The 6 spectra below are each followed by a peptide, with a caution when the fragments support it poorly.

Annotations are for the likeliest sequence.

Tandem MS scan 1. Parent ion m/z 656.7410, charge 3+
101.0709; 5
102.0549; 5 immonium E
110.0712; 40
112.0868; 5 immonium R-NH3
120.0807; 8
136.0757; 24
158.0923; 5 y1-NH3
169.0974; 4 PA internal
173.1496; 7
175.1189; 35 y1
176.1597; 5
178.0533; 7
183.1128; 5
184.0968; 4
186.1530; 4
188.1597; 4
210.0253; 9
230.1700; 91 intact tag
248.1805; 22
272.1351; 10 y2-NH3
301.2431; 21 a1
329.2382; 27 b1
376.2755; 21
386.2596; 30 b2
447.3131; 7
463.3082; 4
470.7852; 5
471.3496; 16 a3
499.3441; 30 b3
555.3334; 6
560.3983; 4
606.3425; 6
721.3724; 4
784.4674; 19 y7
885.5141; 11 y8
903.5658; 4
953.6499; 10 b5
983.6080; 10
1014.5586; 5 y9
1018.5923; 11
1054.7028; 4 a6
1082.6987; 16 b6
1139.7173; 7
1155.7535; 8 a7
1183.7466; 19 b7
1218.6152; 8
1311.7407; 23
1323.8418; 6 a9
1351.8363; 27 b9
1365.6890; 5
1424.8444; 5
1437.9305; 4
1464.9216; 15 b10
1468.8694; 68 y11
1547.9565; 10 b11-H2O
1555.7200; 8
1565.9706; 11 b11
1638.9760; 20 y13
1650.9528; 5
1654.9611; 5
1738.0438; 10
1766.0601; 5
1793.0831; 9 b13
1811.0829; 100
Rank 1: [+229.1629]-VGIPK[+229.1629]ETPALTINR at M+1 [99%]
Neutral mass: 1967.201 Da (M+1 peak)

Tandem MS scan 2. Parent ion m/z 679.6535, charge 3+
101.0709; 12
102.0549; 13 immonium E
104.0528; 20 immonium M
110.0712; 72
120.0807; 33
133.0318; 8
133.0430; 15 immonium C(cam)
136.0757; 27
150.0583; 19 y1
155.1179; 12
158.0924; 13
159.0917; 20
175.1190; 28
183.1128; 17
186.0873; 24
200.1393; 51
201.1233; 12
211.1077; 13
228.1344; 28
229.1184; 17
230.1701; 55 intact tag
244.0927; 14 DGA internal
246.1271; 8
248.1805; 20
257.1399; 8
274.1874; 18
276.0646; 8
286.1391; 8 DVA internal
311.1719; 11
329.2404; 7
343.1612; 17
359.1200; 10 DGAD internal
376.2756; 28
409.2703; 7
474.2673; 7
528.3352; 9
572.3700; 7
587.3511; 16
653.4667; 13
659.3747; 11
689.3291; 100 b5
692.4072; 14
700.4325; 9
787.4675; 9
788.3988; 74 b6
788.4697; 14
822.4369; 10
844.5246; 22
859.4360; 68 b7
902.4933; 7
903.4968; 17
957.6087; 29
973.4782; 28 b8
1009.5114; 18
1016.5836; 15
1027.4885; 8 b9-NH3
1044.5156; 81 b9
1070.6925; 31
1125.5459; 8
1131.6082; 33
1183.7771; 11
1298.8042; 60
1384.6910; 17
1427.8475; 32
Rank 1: [+229.1629]-AEGSDVANAVLDGADC[+57.0215]IM [90%]
Precursor mass error: -0.3 ppm; Neutral mass: 2035.939 Da

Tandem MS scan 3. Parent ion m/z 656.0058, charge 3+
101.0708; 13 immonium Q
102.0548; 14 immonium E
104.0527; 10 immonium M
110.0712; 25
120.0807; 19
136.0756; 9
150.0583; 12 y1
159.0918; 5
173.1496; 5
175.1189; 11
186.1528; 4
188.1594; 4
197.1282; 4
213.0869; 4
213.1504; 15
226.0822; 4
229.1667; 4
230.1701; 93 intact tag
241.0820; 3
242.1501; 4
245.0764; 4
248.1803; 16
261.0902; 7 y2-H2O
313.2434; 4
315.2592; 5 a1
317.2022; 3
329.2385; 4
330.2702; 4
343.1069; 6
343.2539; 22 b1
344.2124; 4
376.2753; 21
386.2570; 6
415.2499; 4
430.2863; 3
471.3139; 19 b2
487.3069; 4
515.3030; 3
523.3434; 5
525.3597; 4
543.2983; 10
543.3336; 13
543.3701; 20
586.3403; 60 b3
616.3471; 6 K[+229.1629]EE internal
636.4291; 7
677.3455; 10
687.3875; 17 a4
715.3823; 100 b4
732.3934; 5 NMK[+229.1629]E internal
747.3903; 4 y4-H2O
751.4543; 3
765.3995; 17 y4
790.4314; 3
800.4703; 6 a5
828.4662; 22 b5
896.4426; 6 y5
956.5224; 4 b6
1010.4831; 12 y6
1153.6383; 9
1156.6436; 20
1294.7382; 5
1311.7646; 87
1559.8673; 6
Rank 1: [+229.1629]-LQDEIQNMK[+229.1629]EEM [99%]
Precursor mass error: +0.1 ppm; Neutral mass: 1964.996 Da

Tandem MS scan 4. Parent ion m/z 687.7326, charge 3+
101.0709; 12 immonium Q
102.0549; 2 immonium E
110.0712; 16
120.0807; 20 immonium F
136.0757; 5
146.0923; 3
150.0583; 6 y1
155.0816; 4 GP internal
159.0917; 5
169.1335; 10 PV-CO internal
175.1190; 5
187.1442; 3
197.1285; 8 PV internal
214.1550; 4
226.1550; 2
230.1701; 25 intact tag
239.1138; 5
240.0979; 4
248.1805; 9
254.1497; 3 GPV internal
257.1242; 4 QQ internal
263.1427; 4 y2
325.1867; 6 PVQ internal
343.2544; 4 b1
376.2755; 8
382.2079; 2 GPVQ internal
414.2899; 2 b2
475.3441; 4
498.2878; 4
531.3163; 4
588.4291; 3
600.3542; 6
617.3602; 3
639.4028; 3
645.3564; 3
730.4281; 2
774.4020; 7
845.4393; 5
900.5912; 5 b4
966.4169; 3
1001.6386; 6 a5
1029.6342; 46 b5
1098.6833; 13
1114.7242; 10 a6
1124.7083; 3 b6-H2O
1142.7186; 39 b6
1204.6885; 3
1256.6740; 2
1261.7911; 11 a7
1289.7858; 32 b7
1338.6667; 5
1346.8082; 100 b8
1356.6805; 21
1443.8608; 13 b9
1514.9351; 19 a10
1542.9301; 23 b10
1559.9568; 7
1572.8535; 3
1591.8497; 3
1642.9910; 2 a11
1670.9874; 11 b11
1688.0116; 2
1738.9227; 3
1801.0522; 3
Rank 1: [+229.1629]-IAK[+229.1629]EEIFGPVQQIM [99%]
Precursor mass error: +0.7 ppm; Neutral mass: 2060.176 Da

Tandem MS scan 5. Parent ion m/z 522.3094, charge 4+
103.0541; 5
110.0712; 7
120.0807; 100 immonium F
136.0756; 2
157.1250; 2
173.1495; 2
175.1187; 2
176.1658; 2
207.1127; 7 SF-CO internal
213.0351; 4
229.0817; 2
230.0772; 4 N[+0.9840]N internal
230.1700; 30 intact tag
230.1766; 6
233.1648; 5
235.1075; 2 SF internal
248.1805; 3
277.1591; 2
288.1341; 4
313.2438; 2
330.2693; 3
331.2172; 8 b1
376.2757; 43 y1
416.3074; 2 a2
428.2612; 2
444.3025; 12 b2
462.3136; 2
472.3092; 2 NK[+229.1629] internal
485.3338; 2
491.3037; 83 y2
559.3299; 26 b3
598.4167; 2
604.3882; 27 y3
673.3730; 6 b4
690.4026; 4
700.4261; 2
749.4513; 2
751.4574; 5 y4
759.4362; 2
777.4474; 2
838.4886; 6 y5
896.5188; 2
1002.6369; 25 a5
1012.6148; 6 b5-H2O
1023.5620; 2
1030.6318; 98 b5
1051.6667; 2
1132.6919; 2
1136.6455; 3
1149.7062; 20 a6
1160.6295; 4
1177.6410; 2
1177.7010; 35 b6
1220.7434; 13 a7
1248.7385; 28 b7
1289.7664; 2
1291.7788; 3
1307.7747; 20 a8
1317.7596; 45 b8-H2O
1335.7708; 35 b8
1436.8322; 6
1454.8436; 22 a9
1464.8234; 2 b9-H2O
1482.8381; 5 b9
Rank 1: [+229.1629]-TLN[+0.9840]NK[+229.1629]FASFIDK[+229.1629] [98%]
Precursor mass error: +0.3 ppm; Neutral mass: 2085.208 Da

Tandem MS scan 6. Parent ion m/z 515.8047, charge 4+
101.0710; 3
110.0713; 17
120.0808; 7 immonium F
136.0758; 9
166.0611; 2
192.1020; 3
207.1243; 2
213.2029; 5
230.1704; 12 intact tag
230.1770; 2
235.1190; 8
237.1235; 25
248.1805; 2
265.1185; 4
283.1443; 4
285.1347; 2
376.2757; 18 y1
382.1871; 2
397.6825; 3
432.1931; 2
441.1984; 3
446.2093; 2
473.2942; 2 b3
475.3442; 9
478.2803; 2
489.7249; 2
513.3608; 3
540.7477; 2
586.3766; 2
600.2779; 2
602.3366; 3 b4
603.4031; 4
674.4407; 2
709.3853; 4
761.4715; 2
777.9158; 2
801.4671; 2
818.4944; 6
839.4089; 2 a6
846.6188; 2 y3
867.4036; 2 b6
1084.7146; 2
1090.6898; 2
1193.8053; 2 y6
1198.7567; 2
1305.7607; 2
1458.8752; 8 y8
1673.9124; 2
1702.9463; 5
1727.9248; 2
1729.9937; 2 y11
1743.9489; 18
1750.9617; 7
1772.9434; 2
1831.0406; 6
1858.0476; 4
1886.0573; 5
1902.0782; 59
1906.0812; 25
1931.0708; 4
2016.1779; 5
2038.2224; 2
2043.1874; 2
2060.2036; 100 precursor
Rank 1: [+229.1629]-TAAENEFVTLK[+229.1629]K[+229.1629] plus a sodium ion in place of a proton (+21.982 Da), site not determined [40%]
Neutral mass: 2059.190 Da

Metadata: The sample was obtained from Homo sapiens. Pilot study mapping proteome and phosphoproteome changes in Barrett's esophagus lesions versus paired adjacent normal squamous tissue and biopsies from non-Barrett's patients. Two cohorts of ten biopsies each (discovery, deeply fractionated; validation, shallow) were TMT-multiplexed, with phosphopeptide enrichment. Digestion protease: trypsin. Mass spectrometer used: Q Exactive HF-X. The peak lists were processed by MaxQuant, which moves fragments of known charge to their 1+ m/z.